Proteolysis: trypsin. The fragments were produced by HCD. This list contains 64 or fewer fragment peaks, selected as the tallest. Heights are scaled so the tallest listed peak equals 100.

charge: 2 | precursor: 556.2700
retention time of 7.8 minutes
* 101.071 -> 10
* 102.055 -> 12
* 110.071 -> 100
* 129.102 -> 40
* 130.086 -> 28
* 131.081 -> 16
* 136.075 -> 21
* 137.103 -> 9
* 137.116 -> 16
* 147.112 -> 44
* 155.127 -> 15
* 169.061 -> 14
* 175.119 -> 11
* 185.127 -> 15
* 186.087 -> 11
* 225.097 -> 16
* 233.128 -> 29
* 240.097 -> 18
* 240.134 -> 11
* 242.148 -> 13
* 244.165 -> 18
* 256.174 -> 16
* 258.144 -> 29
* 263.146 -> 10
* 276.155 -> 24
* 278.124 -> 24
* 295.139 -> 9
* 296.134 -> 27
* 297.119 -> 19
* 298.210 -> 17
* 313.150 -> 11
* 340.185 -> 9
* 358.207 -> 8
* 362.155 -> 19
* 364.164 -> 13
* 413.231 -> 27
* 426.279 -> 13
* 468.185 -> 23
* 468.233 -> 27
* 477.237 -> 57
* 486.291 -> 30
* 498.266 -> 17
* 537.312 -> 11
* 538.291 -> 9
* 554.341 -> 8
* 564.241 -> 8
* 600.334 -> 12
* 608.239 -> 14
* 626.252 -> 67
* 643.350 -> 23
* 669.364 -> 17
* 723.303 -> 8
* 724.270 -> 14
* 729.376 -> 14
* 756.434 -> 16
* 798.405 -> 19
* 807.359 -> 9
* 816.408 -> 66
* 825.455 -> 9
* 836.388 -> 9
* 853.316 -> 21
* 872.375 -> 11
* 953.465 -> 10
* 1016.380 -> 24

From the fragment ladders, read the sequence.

The 2+ precursor ion, m/z 556.2700, has neutral mass 1110.525 Da.

Beginning at water plus a proton (19.018), read the y ions from the C-terminus:
y1 147.112: +128.094 = K
y2 276.155: +129.043 = E
y4 486.291: +210.136 = possibly L/I + P (order not shown)
y5 600.334: +114.043 = N
y6 729.376: +129.042 = E
y7 816.408: +87.032 = S
y8 953.465: +137.057 = H
Beyond the last y ion, up to the whole peptide (MH+): 158.07 = possibly A + S, or G + T (order not shown)

b series read N-terminus first; origin at a proton (1.007):
b? 296.134: +295.127 = a gap of unknown composition
b? 626.252: +330.118 = a gap of unknown composition
b? 723.303: +97.051 = P
b? 836.388: +113.085 = L/I
The whole peptide (MH+ - H2O) lies 257.13 above the last b ion, matching possibly A + W, or E + K, or R + T (order not shown)

Sequence with mass gaps: <gap 158.07>HSENPLEK. Each L may be isoleucine.

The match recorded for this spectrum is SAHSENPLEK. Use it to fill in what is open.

- SA: calculated 158.069, observed 158.07
Peptide mass: 1110.531 Da (calculated).

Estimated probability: 99%
Fragment annotation: 102.055: immonium E | 110.071: immonium H | 129.102: y1-H2O | 130.086: y1-NH3 | 131.081: a2 | 147.112: y1 | 225.097: int HS | 258.144: y2-H2O | 276.155: y2 | 278.124: b3-H2O | 296.134: b3 | 340.185: int PLE | 362.155: b7++ | 468.185: int HSEN | 468.233: y8-H2O++ | 477.237: y8++ | 486.291: y4 | 600.334: y5 | 608.239: b6-H2O | 626.252: b6 | 723.303: b7 | 729.376: y6 | 816.408: y7 | 836.388: b8 | 953.465: y8